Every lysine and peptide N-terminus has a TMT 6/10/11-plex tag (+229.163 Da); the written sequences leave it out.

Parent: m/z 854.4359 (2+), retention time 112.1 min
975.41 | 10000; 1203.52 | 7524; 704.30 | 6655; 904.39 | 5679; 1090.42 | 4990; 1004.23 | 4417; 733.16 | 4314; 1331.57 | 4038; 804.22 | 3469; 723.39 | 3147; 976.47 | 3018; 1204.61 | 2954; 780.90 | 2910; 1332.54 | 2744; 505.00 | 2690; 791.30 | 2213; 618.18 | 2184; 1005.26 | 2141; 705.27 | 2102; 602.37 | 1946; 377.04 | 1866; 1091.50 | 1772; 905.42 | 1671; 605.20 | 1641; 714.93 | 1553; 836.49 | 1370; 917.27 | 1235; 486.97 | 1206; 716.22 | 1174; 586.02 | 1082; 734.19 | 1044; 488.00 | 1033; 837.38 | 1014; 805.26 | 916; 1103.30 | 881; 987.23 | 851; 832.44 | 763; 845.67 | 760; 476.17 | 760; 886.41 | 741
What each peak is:
377.04,y3
505.00,y4
618.18,y5
733.16,y6
804.22,y7
917.27,y8
1004.23,y9
1103.30,y10
476.17,b2
605.20,b3
704.30,b4
791.30,b5
904.39,b6
975.41,b7
1090.42,b8
1203.52,b9
1331.57,b10
486.97,y4-H2O
716.22,y6-NH3
987.23,y9-NH3
886.41,b6-H2O
705.27,b4 13C
734.19,y6 13C
805.26,y7 13C
905.42,b6 13C
976.47,b7 13C
1005.26,y9 13C
1091.50,b8 13C
1204.61,b9 13C
1332.54,b10 13C
Top candidate: VFEVSLADLQNDE
Confidence in the match: near certain, 99%
Modified residues: only the fixed ones
Monoisotopic mass: 1706.8566 Da
Error: +0.4 ppm
Bonds covered: 9 of 12
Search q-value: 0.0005
Protein: Small ribosomal subunit protein eS1 (RPS3A, P61247)
Protein positions: 66-78
Measured neutral mass: 1706.857 Da
Specificity: one end was not made by the enzyme
Stretches of unproven order: V1-F2, N11-E13

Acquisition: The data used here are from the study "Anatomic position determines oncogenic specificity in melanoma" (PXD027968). Source organism: Homo sapiens. Recorded for this sample: strain: WM3918; material: melanoma cells; genotype: CRKL overexpression; extract: anti-V5 immunoprecipitation; multiplexed groups: V5-tagged CRKL bait (6 replicates) and untagged CRKL control (5 replicates). The digesting enzyme was trypsin. Acquisition: CID on Orbitrap Fusion Lumos. Fragment tolerance: 0.5 m/z.